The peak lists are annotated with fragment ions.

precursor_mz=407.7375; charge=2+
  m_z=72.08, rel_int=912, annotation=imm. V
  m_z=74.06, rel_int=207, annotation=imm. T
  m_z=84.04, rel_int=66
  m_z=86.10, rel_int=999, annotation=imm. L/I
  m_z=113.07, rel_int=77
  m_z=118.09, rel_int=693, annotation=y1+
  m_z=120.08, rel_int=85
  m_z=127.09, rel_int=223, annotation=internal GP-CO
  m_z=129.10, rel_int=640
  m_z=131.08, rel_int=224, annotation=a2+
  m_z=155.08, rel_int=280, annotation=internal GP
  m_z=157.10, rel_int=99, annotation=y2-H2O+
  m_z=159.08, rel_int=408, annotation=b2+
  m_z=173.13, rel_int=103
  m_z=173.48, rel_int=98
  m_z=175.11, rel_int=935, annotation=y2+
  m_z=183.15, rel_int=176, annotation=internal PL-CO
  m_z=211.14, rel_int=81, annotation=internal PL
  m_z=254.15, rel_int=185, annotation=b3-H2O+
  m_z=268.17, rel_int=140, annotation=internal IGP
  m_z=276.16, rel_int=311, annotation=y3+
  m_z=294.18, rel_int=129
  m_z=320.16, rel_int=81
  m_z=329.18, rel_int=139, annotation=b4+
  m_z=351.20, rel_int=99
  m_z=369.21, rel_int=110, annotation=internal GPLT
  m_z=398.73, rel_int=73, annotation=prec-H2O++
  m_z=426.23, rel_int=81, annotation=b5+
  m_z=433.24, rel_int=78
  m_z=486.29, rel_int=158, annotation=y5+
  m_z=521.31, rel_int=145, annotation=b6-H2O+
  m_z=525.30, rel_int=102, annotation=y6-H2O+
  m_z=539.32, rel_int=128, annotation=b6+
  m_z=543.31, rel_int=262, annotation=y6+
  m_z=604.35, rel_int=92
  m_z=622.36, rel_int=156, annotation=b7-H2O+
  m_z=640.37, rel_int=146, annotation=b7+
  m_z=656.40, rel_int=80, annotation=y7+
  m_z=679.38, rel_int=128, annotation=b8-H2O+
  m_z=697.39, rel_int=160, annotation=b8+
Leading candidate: ASIGPLTGV
Certainty: 99%
Chemical formula: C36H63N9O12 | Backbone bonds with an ion: 7 of 8 | Protein's organism: Homo sapiens | Measured neutral mass: 813.460 Da | Order taken from the database: A1-S2

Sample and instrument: Sample from Homo sapiens. The sample: run type: fraction series; strain: SK-N-MC expressing HLA-A*02:01; material: cells; health: Ewing sarcoma; treatment: interferon gamma; dose: 100 IU/mL; time: 24 h; extract: HLA class I peptides (bb7.2 immunoprecipitation); fraction: 10. The peptides went into the measurement without being digested by a protease. Spectra from Orbitrap Fusion, fragmentation method HCD.